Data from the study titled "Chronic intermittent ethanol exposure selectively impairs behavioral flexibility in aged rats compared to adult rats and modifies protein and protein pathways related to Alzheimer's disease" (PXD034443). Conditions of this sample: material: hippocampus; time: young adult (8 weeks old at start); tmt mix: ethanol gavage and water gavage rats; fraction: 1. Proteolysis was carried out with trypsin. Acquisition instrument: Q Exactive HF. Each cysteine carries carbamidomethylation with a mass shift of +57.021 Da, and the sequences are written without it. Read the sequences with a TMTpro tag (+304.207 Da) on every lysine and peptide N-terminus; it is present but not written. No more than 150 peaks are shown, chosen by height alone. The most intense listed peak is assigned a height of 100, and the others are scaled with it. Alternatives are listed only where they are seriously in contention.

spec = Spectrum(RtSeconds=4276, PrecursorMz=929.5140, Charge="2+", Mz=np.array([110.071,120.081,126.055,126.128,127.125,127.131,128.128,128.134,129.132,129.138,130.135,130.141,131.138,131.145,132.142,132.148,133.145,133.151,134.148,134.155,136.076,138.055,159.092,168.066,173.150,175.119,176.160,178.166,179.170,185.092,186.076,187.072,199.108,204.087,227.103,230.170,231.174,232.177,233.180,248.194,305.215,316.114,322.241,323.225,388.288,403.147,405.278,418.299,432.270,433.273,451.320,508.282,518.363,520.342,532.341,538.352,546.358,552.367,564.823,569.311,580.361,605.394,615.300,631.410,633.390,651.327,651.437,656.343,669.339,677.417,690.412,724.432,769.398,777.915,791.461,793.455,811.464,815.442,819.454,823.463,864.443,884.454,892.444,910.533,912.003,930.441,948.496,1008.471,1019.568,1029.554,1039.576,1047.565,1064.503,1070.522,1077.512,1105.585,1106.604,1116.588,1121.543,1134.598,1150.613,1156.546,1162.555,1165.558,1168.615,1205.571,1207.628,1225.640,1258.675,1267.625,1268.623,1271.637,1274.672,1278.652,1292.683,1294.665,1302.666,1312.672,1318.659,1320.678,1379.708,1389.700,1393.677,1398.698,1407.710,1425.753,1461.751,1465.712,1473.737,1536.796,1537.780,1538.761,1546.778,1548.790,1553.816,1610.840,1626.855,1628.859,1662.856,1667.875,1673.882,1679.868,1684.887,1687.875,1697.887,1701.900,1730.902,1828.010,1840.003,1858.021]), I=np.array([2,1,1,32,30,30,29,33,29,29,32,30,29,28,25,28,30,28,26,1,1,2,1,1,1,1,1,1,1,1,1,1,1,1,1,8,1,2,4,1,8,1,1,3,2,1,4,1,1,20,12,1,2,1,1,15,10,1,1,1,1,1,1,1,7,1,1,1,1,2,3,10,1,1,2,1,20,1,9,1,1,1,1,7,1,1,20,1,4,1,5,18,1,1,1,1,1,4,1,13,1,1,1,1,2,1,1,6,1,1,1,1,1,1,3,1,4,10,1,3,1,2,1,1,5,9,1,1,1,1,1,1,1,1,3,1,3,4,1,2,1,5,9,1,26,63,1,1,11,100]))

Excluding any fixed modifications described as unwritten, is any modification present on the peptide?
Negative.

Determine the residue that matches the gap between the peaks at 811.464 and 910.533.
The step is 99.069; valine (V) has residue mass 99.068 and matches it.

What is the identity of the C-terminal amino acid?
K (lysine).

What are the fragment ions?
451.320: y1 +K
538.352: y2 +S
724.432: y3 +W
811.464: y4 +S
910.533: y5 +V
1039.576: y6 +E
1168.615: y7 +E
1225.640: y8 +G
1312.672: y9 +S
1425.753: y10 +L
433.273: b1 +Q
546.358: b2 +L
633.390: b3 +S
690.412: b4 +G
819.454: b5 +E
948.496: b6 +E
1047.565: b7 +V
1134.598: b8 +S
1320.678: b9 +W
1407.710: b10 +S
520.342: y2-H2O
793.455: y4-H2O
1150.613: y7-H2O
1207.628: y8-H2O
1294.665: y9-H2O
1029.554: b7-H2O
1116.588: b8-H2O
1302.666: b9-H2O
1389.700: b10-H2O
405.278: a1
518.363: a2
605.394: a3
791.461: a5
1019.568: a7
1106.604: a8
1292.683: a9
1379.708: a10
1858.021: precursor
187.072: internal-GE
316.114: internal-GEE
403.147: internal-SGEE
159.092: immonium W
305.215: whole tag
126.128: reporter
127.125: reporter
127.131: reporter
128.128: reporter
128.134: reporter
129.132: reporter
129.138: reporter
130.135: reporter
130.141: reporter
131.138: reporter
131.145: reporter
132.142: reporter
132.148: reporter
133.145: reporter
133.151: reporter
134.148: reporter
134.155: reporter

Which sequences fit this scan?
{"QLSGEEVSWSK": 0.99}

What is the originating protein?
E3 ubiquitin-protein ligase HECTD3 (Hectd3, F1LVZ9), residues 626 to 636; it is shared, with other genes numbering 1.

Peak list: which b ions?
b1, b2, b3, b4, b5, b6, b7, b8, b9 and b10.

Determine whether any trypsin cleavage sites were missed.
No missed sites.

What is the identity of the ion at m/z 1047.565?
Ion: b7. m/z: 1047.565. Corresponds to the first 7 residues (QLSGEEV), charge 1+.